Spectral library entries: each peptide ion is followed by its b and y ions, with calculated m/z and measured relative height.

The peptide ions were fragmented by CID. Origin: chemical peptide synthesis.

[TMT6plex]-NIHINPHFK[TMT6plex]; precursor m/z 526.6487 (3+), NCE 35
188.642, 27 [y_1^2]
297.682, 391 [b_3^2]
330.705, 918 [y_3^2]
344.213, 81 [b_1]
354.224, 162 [b_4^2]
376.276, 580 [y_1]
379.232, 742 [y_4^2]
411.245, 999 [b_5^2]
436.253, 149 [y_5^2]
457.297, 310 [b_2]
459.772, 324 [b_6^2]
492.795, 216 [y_6^2]
523.344, 40 [y_2]
528.301, 13 [b_7^2]
561.325, 40 [y_7^2]
594.356, 554 [b_3]
601.835, 95 [b_8^2]
617.867, 40 [y_8^2]
660.403, 270 [y_3]
707.440, 351 [b_4]
757.456, 607 [y_4]
821.483, 837 [b_5]
871.499, 54 [y_5]

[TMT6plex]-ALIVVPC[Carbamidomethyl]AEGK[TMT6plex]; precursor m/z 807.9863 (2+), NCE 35
301.207, 90 [b_1]
376.276, 50 [y_1]
414.291, 220 [b_2]
433.297, 120 [y_2]
445.734, 10 [y_6^2]
527.375, 350 [b_3]
562.340, 40 [y_3]
626.444, 509 [b_4]
633.377, 30 [y_4]
725.512, 779 [b_5]
793.408, 30 [y_5]
890.460, 999 [y_6]
989.529, 290 [y_7]
1088.597, 260 [y_8]
1182.675, 40 [b_9]
1201.681, 110 [y_9]
1239.697, 20 [b_10]
1314.765, 60 [y_10]

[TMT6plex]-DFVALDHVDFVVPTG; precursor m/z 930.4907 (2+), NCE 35
274.140, 20 [y_3]
345.197, 40 [b_1]
373.208, 10 [y_4]
514.274, 40 [b_7^2]
563.808, 70 [b_8^2]
621.322, 140 [b_9^2]
694.856, 390 [b_10^2]
744.390, 909 [b_11^2]
775.455, 20 [b_5]
793.924, 999 [b_12^2]
842.451, 20 [b_13^2]
890.482, 50 [b_6]
892.975, 50 [b_14^2]
1027.541, 10 [b_7]
1126.609, 20 [b_8]
1241.636, 30 [b_9]
1487.773, 30 [b_11]
1515.784, 20 [y_14]
1586.842, 80 [b_12]

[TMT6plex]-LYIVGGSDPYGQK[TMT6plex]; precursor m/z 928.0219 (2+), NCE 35
343.254, 70 [b_1]
376.276, 50 [y_1]
504.334, 20 [y_2]
506.318, 180 [b_2]
561.356, 70 [y_3]
618.825, 10 [y_10^2]
619.402, 230 [b_3]
718.470, 210 [b_4]
724.419, 20 [y_4]
775.492, 70 [b_5]
821.472, 999 [y_5]
832.513, 40 [b_6]
936.499, 20 [y_6]
1023.531, 30 [y_7]
1034.572, 699 [b_8]
1080.552, 60 [y_8]
1137.574, 230 [y_9]
1236.642, 150 [y_10]
1294.688, 30 [b_10]
1349.726, 60 [y_11]
1351.710, 20 [b_11]
1479.768, 30 [b_12]
1512.790, 60 [y_12]

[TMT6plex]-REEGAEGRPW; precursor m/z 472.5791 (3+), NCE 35
193.639, 107 [b_1^2]
205.097, 71 [y_1]
229.629, 36 [y_3^2]
258.140, 214 [y_4^2]
302.150, 618 [y_2]
322.661, 630 [y_5^2]
351.193, 155 [b_4^2]
358.180, 95 [y_6^2]
386.271, 166 [b_1]
386.711, 95 [b_5^2]
451.232, 999 [b_6^2]
458.251, 476 [y_3]
479.743, 190 [b_7^2]
515.314, 714 [b_2]
557.794, 273 [b_8^2]
606.320, 24 [b_9^2]
644.315, 547 [y_5]
701.378, 24 [b_4]
715.352, 155 [y_6]
772.374, 369 [y_7]
901.416, 71 [y_8]
958.479, 24 [b_7]
1030.459, 12 [y_9]

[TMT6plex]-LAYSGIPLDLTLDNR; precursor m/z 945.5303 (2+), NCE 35
289.162, 210 [y_2]
343.254, 170 [b_1]
404.189, 20 [y_3]
414.291, 220 [b_2]
517.273, 20 [y_4]
577.355, 230 [b_3]
618.321, 50 [y_5]
664.387, 180 [b_4]
721.408, 549 [b_5]
731.405, 889 [y_6]
834.492, 999 [b_6]
846.432, 60 [y_7]
959.516, 10 [y_8]
1044.629, 60 [b_8]
1056.568, 949 [y_9]
1159.656, 599 [b_9]
1169.652, 60 [y_10]
1226.674, 160 [y_11]
1272.740, 60 [b_10]
1313.706, 290 [y_12]
1373.788, 40 [b_11]
1476.769, 170 [y_13]
1486.872, 20 [b_12]
1547.806, 210 [y_14]
1601.899, 350 [b_13]
1715.942, 40 [b_14]

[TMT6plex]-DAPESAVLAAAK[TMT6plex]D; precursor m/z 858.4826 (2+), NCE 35
345.197, 280 [b_1]
416.234, 220 [b_2]
458.787, 20 [y_7^2]
491.303, 100 [y_2]
513.287, 40 [b_3]
562.340, 150 [y_3]
602.343, 20 [y_10^2]
633.377, 230 [y_4]
642.330, 210 [b_4]
650.869, 30 [y_11^2]
686.388, 60 [y_12^2]
704.414, 250 [y_5]
729.362, 130 [b_5]
791.964, 999 [b_12^2]
800.399, 350 [b_6]
817.498, 280 [y_6]
899.467, 240 [b_7]
916.567, 120 [y_7]
987.604, 80 [y_8]
1012.551, 170 [b_8]
1074.636, 120 [y_9]
1083.588, 180 [b_9]
1154.625, 100 [b_10]
1203.678, 20 [y_10]
1225.663, 80 [b_11]
1300.731, 350 [y_11]
1371.768, 140 [y_12]

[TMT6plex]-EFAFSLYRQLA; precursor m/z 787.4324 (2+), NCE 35
331.198, 160 [y_3]
359.213, 360 [b_1]
487.299, 80 [y_4]
499.277, 10 [y_8^2]
506.281, 330 [b_2]
577.318, 430 [b_3]
608.330, 140 [y_10^2]
622.337, 999 [b_8^2]
650.362, 160 [y_5]
686.367, 769 [b_9^2]
724.387, 390 [b_4]
742.909, 919 [b_10^2]
763.446, 160 [y_6]
811.419, 340 [b_5]
850.478, 380 [y_7]
924.503, 519 [b_6]
997.547, 430 [y_8]
1068.584, 460 [y_9]
1087.566, 290 [b_7]
1215.652, 599 [y_10]
1243.667, 40 [b_8]
1371.726, 20 [b_9]

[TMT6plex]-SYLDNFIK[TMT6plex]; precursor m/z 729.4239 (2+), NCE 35
317.202, 120 [b_1]
376.276, 330 [y_1]
480.266, 160 [b_2]
489.360, 210 [y_2]
593.350, 170 [b_3]
636.428, 140 [y_3]
708.377, 999 [b_4]
750.471, 819 [y_4]
822.419, 130 [b_5]
865.498, 190 [y_5]
969.488, 190 [b_6]
978.582, 140 [y_6]
1082.572, 180 [b_7]
1141.646, 100 [y_7]

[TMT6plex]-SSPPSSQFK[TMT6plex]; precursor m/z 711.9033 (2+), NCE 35
317.202, 180 [b_1]
376.276, 340 [y_1]
404.234, 390 [b_2]
461.763, 60 [y_6^2]
501.287, 40 [b_3]
510.290, 340 [y_7^2]
523.344, 230 [y_2]
553.806, 20 [y_8^2]
651.403, 80 [y_3]
685.372, 60 [b_5]
738.435, 100 [y_4]
772.404, 40 [b_6]
825.467, 110 [y_5]
900.462, 110 [b_7]
922.520, 240 [y_6]
1019.572, 999 [y_7]
1047.531, 160 [b_8]
1106.604, 320 [y_8]

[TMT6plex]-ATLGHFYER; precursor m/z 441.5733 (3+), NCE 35
175.119, 100 [y_1]
301.207, 20 [b_1]
304.162, 50 [y_2]
307.650, 20 [y_4^2]
355.213, 589 [b_5^2]
376.180, 480 [y_5^2]
402.255, 80 [b_2]
404.690, 110 [y_6^2]
428.748, 370 [b_6^2]
461.233, 10 [y_7^2]
467.225, 500 [y_3]
510.279, 70 [b_7^2]
511.756, 100 [y_8^2]
515.339, 140 [b_3]
572.361, 909 [b_4]
574.801, 150 [b_8^2]
614.293, 999 [y_4]
709.419, 70 [b_5]
751.352, 30 [y_5]
808.374, 30 [y_6]

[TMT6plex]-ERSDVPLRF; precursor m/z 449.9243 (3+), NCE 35
258.161, 37 [b_2^2]
266.666, 62 [y_4^2]
301.677, 12 [b_3^2]
359.213, 999 [b_1]
408.724, 112 [b_5^2]
435.271, 12 [y_3]
457.251, 12 [b_6^2]
495.280, 25 [y_8^2]
513.793, 50 [b_7^2]
532.324, 162 [y_4]
631.393, 287 [y_5]

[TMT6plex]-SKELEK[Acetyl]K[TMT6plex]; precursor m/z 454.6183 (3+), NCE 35
223.152, 10 [b_2^2]
273.694, 310 [y_2^2]
287.674, 40 [b_3^2]
338.216, 330 [y_3^2]
344.216, 270 [b_4^2]
376.276, 999 [y_1]
394.758, 460 [y_4^2]
408.737, 370 [b_5^2]
445.297, 260 [b_2]
459.279, 20 [y_5^2]
493.790, 370 [b_6^2]
546.381, 729 [y_2]
574.340, 609 [b_3]
675.424, 430 [y_3]
687.424, 290 [b_4]
788.508, 10 [y_4]
816.466, 120 [b_5]

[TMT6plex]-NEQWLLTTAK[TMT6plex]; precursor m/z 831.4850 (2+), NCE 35
344.213, 260 [b_1]
376.276, 829 [y_1]
381.750, 20 [y_5^2]
447.313, 360 [y_2]
473.256, 659 [b_2]
531.331, 70 [y_7^2]
548.361, 490 [y_3]
595.361, 20 [y_8^2]
601.314, 519 [b_3]
649.408, 789 [y_4]
659.882, 80 [y_9^2]
762.492, 879 [y_5]
787.394, 999 [b_4]
875.576, 709 [y_6]
900.478, 839 [b_5]
1013.562, 579 [b_6]
1061.656, 400 [y_7]
1114.609, 230 [b_7]
1189.714, 370 [y_8]
1215.657, 110 [b_8]
1286.694, 200 [b_9]
1318.757, 90 [y_9]